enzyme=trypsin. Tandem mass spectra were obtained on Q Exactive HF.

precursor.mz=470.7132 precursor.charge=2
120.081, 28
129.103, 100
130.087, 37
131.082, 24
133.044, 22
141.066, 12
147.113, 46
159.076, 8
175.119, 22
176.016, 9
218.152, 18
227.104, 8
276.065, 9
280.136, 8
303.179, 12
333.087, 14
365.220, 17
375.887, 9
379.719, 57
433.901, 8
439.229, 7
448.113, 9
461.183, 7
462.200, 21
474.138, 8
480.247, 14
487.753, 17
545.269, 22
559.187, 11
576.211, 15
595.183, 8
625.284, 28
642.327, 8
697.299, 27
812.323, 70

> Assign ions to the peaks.
129.10 (y1-H2O) | 812.32 (y7) | 147.11 (y1) | 130.09 (y1-NH3) | 120.08 (imm F) | 697.30 (y6) | 133.04 (imm C(cam)) | 462.20 (precursor-NH3++) | 218.15 (y2) | 365.22 (y3) | 576.21 (b5) | 480.25 (y4) | 333.09 (int DGC(cam)) | 559.19 (b5-NH3) | 276.07 (int C(cam)D) | 448.11 (int DGC(cam)D) | 227.10 (b2-NH3) | 461.18 (b4)

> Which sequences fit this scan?
KDGC(cam)DFAK, 99%

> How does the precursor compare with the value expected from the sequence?
The deviation from the calculated m/z of 470.7133 is -0.2 ppm.

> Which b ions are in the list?
b4 and b5.